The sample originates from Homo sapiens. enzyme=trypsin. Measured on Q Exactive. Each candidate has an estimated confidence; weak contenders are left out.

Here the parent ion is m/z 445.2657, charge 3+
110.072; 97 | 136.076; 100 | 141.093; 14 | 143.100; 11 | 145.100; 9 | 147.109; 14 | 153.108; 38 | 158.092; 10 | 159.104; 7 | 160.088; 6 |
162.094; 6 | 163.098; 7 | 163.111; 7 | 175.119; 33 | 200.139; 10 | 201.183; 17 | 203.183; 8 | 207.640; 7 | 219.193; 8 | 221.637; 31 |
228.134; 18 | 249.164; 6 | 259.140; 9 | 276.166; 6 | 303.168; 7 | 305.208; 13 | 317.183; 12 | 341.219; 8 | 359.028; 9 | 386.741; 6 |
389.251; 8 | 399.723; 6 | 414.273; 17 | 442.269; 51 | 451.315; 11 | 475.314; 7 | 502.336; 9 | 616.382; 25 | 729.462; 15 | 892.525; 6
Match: [iTRAQ8plex]-HYINLITR
Chance of being right: 0.99
Could also be: n/a
Modifications: an iTRAQ 8-plex tag on the N-terminus | Elemental formula: C54[13C]7H100N17[15N]O15 | Theoretical neutral mass: 1332.7821 Da | Precursor error: -5.1 ppm | Explained intensity: 67% | Backbone bonds with an ion: 7 of 7 | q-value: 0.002 | Protein match: Pro-neuropeptide Y (NPY, P01303) | Precursor neutral mass: 1332.775 Da
Fragment ions: 136.076 Y immonium | 110.072 H immonium | 442.269 b1 | 175.119 y1 | 221.637 b1(2+) | 616.382 y5 | 228.134 internal IN | 414.273 a1 | 729.462 y6 | 200.139 internal IN-CO | 158.092 y1-NH3 | 502.336 y4 | 259.140 y2-NH3 | 341.219 internal INL | 389.251 y3 | 303.168 b2(2+) | 892.525 y7 | 276.166 y2